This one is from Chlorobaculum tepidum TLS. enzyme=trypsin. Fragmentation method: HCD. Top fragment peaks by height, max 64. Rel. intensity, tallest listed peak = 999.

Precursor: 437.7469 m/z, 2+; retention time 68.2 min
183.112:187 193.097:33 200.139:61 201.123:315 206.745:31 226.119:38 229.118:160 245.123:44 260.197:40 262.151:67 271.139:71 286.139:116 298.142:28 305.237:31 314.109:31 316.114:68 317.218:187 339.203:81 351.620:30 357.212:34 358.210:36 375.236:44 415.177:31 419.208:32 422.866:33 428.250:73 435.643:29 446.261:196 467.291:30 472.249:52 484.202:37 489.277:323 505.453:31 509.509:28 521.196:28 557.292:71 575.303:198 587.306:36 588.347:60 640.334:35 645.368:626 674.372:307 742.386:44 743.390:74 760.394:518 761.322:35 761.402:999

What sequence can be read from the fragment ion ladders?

Precursor (2+) at m/z 437.7469: neutral mass 873.479 Da.

y series, C-terminal end first, starting from the mass of water plus a proton (19.018):
y2 260.197: +241.179 = maybe K + L/I; order not shown
y3 317.218: +57.021 = G
y4 446.261: +129.043 = E
y5 575.303: +129.042 = E
y6 674.372: +99.069 = V
y7 761.402: +87.030 = S
MH+ exceeds the last y ion by 113.08, corresponding to L/I

Combined: LSVEEG<gap 241.179>. These steps give only the mass of each gap. L is written for L/I.

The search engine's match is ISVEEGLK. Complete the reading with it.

The gap of 241.179 is LK, calculated 241.179.
The whole peptide comes to 873.481 Da, against 873.479 measured.

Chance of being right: 0.99
Peaks accounted for:
  761.402 y(7)+
  201.123 b(2)+
  674.372 y(6)+
  575.303 y(5)+
  446.261 y(4)+
  183.112 b(2)-H2O+
  317.218 y(3)+
  743.390 y(7)-H2O+
  428.250 y(4)-H2O+
  557.292 y(5)-H2O+
  316.114 internal EEG
  260.197 y(2)+
Likely co-fragmented peptide: LDGVNLSR (2+), giving b(2)+ 229.118, y(2)+ 262.151, b(3)+ 286.139, y(3)+ 375.236, y(4)+ 489.277, y(5)+ 588.347, y(6)+ 645.368, y(7)+ 760.394